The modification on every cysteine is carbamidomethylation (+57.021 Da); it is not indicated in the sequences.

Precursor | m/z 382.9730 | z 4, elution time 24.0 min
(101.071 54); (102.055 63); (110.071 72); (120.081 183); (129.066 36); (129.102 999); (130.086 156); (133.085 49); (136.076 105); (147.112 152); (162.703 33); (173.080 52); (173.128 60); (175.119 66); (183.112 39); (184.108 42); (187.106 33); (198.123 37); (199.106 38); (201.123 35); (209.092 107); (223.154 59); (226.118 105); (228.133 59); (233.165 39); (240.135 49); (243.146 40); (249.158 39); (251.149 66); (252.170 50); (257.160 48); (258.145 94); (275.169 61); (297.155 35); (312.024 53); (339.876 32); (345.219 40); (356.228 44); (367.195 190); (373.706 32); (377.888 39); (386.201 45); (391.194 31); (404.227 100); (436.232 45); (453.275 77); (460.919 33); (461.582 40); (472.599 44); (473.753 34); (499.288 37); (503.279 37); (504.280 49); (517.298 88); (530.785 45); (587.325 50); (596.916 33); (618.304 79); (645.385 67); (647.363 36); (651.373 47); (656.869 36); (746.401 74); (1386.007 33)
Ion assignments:
  101.071 Imm-Q
  102.055 Imm-E
  129.102 y1-18
  130.086 y1-17
  147.112 y1
  228.133 b2
  257.160 y2-18
  258.145 y2-17
  275.169 y2
  356.228 b3
  373.706 y6(2+)
  386.201 y3-18
  472.599 y12(3+)
  503.279 y4
  530.785 y9(2+)
  587.325 y10(2+)
  618.304 y5
  651.373 y11(2+)
  746.401 y6
Putative peptide: INKLNSIKDVEQK - almost certain
Backbone bonds with an ion: 9 of 12; Protein: ATP-binding cassette sub-family E member 1 (ABCE1, P61221); Species: Homo sapiens; Precursor neutral mass: 1527.863 Da; Order taken from the database: N5-I7, V10-E11

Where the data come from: Biological source: Homo sapiens. The sample: treatment: untreated. Digestion was done with trypsin. Instrument = Orbitrap Exploris 240; fragmentation = HCD.